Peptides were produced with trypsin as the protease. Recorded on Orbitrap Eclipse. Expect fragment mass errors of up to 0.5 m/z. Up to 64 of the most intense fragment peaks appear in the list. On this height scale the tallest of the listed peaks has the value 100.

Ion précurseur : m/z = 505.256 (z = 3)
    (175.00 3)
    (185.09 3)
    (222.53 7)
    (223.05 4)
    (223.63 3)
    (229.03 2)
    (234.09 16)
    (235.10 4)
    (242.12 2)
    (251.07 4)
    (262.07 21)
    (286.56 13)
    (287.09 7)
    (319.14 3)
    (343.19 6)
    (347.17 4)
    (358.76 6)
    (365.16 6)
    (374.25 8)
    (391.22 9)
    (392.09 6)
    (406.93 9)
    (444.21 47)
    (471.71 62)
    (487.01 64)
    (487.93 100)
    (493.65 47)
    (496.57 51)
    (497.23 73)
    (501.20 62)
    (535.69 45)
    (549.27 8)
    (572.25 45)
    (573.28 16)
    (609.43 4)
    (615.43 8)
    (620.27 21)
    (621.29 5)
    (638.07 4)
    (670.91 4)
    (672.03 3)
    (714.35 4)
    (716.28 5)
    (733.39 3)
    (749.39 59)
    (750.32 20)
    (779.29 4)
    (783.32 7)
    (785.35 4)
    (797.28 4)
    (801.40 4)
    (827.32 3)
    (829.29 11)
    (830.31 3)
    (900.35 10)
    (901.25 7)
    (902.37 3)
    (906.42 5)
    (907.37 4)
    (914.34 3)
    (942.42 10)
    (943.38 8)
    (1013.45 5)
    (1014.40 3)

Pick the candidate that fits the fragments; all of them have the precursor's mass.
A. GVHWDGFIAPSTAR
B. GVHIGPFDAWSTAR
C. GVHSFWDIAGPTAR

GVHSFWDIAGPTAR, option C.

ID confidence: high
Peak assignments:
175.00: y1
347.17: y3
444.21: y4
222.53: y4^2+
501.20: y5
251.07: y5^2+
572.25: y6
286.56: y6^2+
343.19: y7^2+
493.65: y9^2+
714.35: b6
829.29: b7
942.42: b8
471.71: b8^2+
1013.45: b9
535.69: b10^2+
229.03: y2-NH3
783.32: y8-NH3
573.28: y6 M+1
830.31: b7 M+1
1014.40: b9 M+1